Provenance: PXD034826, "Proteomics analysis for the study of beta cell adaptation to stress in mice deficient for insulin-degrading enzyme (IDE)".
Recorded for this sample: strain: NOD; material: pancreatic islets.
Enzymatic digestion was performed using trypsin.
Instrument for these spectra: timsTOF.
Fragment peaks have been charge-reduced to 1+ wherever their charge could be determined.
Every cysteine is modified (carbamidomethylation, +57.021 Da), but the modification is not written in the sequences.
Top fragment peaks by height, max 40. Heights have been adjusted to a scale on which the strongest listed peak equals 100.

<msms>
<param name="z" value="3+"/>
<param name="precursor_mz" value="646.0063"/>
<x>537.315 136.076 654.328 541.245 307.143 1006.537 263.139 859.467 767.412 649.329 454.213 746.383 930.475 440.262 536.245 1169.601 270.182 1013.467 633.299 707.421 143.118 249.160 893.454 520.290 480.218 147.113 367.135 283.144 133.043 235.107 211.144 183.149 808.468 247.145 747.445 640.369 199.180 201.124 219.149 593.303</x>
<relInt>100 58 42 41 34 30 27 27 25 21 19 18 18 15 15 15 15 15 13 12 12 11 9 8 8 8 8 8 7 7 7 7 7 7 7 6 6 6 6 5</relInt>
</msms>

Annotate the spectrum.
* 147.11 = y1
* 307.14 = y2
* 454.21 = y3
* 541.25 = y4
* 654.33 = y5
* 767.41 = y6
* 930.48 = y7
* 211.14 = b2
* 520.29 = b5
* 649.33 = b6
* 746.38 = b7
* 859.47 = b8
* 1006.54 = b9
* 1169.60 = b10
* 183.15 = a2
* 201.12 = LS internal
* 235.11 = SF internal
* 536.25 = PTHAE internal
* 633.30 = PTHAEP internal
* 747.45 = PLFYLL internal
* 133.04 = imm C(cam)
* 136.08 = imm Y

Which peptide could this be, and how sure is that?
IPTHAEPLFYLLSFCK
Match probability: 99%

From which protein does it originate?
Glucose-6-phosphatase 2 (G6pc2, Q9Z186), residues 312 to 327.

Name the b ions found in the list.
b2, b5, b6, b7, b8, b9 and b10.